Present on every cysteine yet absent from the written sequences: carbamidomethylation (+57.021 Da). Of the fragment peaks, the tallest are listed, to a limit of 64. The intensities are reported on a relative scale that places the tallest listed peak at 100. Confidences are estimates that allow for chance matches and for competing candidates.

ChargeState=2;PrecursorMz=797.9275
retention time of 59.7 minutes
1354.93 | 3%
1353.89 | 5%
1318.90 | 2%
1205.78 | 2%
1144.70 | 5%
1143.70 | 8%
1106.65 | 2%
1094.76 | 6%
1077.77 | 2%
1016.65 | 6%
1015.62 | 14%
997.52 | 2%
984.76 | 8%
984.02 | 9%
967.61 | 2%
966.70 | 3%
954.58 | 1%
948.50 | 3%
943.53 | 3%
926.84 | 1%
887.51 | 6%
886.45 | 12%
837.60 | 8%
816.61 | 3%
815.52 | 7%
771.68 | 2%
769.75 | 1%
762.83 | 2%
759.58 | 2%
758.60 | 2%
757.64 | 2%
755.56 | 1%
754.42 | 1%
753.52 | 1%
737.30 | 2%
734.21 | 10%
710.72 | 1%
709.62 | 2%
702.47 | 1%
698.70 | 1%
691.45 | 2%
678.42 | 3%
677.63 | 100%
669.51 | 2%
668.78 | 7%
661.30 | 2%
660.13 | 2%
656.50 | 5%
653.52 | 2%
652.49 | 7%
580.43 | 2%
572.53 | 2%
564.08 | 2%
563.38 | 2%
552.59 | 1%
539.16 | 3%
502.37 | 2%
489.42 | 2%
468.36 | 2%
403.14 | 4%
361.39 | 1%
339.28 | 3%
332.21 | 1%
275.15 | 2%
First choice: AGLPLQEAYYQTLK
Confidence: near certain, 99%
Mods: none | Precursor error: +0.1 ppm | Share of listed intensity explained: 65% | Bond coverage: 9 of 13 | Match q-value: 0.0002 | Observed mass: 1593.840 Da | Stretches of unproven order: A1-G2, Q11-K14
Fragment ions:
mz,ion
677.63,y11^2+
1015.62,y8
886.45,y7
734.21,y12^2+
1143.70,y9
652.49,y5
815.52,y6
1016.65,y8 isotope
887.51,y7 isotope
1144.70,y9 isotope
1353.89,y11
339.28,b4
816.61,y6 isotope
943.53,b9
1354.93,y11 isotope
709.62,b7
489.42,y4
572.53,y9^2+
653.52,y5 isotope
563.38,b6-NH3
1106.65,b10
710.72,b7 isotope

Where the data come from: Protein digestion was performed with trypsin. Fragments were measured at unit resolution, so match them within 0.5 m/z.